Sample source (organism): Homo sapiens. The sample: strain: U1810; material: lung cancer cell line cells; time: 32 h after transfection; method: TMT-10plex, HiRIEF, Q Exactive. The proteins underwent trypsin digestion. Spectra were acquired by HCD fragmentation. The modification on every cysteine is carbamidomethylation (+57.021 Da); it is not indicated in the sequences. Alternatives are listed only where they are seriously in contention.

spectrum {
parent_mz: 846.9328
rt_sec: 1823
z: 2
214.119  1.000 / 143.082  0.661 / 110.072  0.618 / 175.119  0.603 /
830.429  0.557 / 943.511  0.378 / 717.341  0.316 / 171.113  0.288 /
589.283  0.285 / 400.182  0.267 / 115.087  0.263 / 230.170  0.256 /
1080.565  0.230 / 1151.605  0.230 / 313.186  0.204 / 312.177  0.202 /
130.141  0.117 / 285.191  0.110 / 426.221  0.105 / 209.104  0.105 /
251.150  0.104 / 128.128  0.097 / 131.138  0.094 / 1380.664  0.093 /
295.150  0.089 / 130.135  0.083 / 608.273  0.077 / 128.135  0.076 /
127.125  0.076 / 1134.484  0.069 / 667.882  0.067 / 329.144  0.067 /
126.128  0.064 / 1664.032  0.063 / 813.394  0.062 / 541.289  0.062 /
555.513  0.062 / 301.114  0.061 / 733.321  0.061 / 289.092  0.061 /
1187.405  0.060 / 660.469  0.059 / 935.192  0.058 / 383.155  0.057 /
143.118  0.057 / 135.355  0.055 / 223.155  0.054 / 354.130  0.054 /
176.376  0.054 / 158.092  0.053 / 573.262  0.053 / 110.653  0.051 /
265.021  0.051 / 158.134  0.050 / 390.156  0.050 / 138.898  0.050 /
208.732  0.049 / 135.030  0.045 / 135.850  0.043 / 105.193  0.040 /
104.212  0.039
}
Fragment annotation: y1+ = 175.119, y2+ = 312.177, y3+ = 426.221, y4+ = 589.283, y5+ = 717.341, y6+ = 830.429, y7+ = 943.511, y8+ = 1080.565, y9+ = 1151.605, y11+ = 1380.664, b1+ = 143.082, b2+ = 214.119, b3+ = 313.186, y1-NH3+ = 158.092, y2-NH3+ = 295.150, y6-NH3+ = 813.394, b7-NH3+ = 733.321, a1+ = 115.087, a3+ = 285.191, int. AV-CO = 143.118, int. AV = 171.113, int. AH = 209.104, int. HL-CO = 223.155, int. HL = 251.150, int. NDA = 301.114, int. VND = 329.144, int. AVND = 400.182, imm H = 110.072
Candidate sequences:
1. [+43.0058]-VAVNDAHLLQYNHR (confident, 99%)
PTMs: carbamylation on the N-terminus
Error: +1.1 ppm
Matched intensity: 76%
Measured neutral mass: 1691.851 Da